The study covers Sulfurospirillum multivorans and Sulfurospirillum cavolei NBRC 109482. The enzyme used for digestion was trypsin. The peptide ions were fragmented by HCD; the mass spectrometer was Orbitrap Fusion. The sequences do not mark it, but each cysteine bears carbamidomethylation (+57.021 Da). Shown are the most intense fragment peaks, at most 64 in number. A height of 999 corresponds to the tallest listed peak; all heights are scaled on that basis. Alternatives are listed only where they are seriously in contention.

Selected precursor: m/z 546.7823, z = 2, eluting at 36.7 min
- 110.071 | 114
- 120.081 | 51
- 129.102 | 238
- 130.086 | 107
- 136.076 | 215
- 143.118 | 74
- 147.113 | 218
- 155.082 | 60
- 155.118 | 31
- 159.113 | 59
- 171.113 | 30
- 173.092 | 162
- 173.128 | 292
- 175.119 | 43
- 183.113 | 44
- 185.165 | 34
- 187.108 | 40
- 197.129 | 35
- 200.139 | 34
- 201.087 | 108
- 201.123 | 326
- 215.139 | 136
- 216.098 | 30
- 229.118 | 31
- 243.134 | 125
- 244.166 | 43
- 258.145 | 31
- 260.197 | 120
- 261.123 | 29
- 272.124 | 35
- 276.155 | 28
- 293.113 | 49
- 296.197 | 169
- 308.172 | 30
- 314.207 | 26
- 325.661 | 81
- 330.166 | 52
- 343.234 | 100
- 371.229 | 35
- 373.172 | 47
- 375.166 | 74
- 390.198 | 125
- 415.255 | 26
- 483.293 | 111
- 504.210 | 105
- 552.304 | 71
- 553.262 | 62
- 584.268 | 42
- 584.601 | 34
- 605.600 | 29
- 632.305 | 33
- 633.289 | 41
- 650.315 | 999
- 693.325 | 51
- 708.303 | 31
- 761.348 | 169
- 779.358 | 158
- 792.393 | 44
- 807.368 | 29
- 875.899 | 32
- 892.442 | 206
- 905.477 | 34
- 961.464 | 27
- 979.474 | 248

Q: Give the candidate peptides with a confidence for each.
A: LSLEPYNEK - very strong

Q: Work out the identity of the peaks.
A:
129.102 → y1-18
130.086 → y1-17
136.076 → immonium Y
147.113 → y1
173.128 → a2
183.113 → b2-18
201.123 → b2
215.139 → internal-LE-28
243.134 → internal-LE
258.145 → y2-18
261.123 → internal-PY
276.155 → y2
296.197 → b3-18
314.207 → b3
325.661 → y5^2
330.166 → internal-SLE
373.172 → y3-17
375.166 → internal-PYN
390.198 → y3
504.210 → internal-EPYN
553.262 → y4
632.305 → y5-18
633.289 → y5-17
650.315 → y5
761.348 → y6-18
779.358 → y6
892.442 → y7
961.464 → y8-18
979.474 → y8

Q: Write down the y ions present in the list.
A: y1, y2, y3, y4, y5, y6, y7 and y8.

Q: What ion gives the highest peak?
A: The peak at m/z 650.315 is assigned to y5, which represents the last 5 residues (PYNEK), charge 1+.